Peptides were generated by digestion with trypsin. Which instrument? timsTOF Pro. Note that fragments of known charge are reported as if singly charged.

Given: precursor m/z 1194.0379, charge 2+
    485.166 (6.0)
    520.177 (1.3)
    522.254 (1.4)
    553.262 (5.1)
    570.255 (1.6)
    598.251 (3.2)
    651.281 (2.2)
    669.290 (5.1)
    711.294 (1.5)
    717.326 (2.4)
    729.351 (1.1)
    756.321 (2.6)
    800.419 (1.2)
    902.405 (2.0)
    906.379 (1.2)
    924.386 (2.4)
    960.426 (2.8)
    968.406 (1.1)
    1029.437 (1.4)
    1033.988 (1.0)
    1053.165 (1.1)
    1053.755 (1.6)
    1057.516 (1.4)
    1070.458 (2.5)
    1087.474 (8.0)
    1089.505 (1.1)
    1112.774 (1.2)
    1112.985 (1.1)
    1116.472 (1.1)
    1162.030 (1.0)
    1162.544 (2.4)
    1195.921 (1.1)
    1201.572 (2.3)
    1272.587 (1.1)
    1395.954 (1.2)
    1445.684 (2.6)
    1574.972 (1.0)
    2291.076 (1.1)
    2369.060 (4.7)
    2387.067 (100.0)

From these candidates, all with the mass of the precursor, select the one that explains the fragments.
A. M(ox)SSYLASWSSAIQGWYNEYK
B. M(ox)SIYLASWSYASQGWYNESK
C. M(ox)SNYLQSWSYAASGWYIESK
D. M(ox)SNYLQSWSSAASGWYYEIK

A, M(ox)SSYLASWSSAIQGWYNEYK. The b and y ions that match come to 10 for A, 0 for B, 0 for C and 0 for D.

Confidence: 0.99
Fragment assignments: 485.17 is b4+ | 553.26 is y4+ | 570.26 is a5+ | 598.25 is b5+ | 651.28 is b6-H2O+ | 669.29 is b6+ | 756.32 is b7+ | 902.41 is y6+ | 924.39 is b8-H2O+ | 1029.44 is b9+ | 1070.46 is y8-NH3+ | 1087.47 is y8+ | 1116.47 is b10+ | 1162.03 is prec-CH4SO++ | 1445.68 is y12+ | 2387.07 is prec+